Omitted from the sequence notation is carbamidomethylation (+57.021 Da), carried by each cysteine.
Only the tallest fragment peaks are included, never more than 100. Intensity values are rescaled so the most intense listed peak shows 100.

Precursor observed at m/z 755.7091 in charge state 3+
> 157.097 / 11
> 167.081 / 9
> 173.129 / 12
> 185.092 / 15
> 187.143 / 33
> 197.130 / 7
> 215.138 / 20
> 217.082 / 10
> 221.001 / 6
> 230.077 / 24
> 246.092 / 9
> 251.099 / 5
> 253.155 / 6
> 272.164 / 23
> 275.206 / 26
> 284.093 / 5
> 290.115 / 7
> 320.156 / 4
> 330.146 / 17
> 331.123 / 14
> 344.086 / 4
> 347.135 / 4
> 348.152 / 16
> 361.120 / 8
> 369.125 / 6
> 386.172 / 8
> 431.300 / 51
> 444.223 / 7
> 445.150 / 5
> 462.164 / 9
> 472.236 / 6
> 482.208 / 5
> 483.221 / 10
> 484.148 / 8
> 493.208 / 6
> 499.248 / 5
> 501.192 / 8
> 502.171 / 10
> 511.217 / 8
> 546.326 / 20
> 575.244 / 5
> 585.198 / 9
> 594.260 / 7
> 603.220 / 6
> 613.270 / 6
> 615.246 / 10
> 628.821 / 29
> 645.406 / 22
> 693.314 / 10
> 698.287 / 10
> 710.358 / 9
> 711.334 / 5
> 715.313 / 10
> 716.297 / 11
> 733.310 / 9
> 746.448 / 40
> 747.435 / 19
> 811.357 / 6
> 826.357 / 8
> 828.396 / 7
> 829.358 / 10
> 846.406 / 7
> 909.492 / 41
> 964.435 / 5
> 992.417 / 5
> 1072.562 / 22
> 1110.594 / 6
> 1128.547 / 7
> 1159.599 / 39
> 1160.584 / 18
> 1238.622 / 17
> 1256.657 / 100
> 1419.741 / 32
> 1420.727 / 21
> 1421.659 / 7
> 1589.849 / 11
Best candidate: ITDNMTGIYPSYYTVDGVKK
Match probability: 0.99
Molecular formula: C102H157N23O33S | Cleavages seen: 14 of 19 | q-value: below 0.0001 | Protein: Aminopeptidase (pepN, A0A0H2ZN13) | Residues: 94-113 | Species: Streptococcus pneumoniae | Neutral mass: 2264.105 Da | Order not fixed by the main ion series: I1-T2, D3-M5, G17-V18
Ion assignments: 157.097 = internal GV, 167.081 = internal PS-H2O, 185.092 = internal PS, 187.143 = a2, 197.130 = b2-H2O, 215.138 = b2, 217.082 = internal TD, 230.077 = internal DN, 246.092 = internal NM, 275.206 = y2, 290.115 = internal MTG, 330.146 = internal YPS-H2O, 331.123 = internal TDN, 347.135 = internal NMT, 348.152 = internal YPS, 361.120 = internal DNM, 431.300 = y4, 462.164 = internal TDNM, 511.217 = internal YPSY, 546.326 = y5, 575.244 = b5, 628.821 = y11++, 645.406 = y6, 710.358 = y12++, 711.334 = internal PSYYTV, 715.313 = b7-H2O, 716.297 = b7-NH3, 733.310 = b7, 746.448 = y7, 828.396 = b8-H2O, 846.406 = b8, 909.492 = y8, 1072.562 = y9, 1159.599 = y10, 1238.622 = y11-H2O, 1256.657 = y11, 1419.741 = y12, 1589.849 = y14

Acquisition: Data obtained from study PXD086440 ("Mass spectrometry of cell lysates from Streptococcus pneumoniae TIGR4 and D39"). Species listed for the study: Streptococcus pneumoniae TIGR4 and Streptococcus pneumoniae D39. Peptides were produced with trypsin as the protease. MS instrument: Q Exactive HF.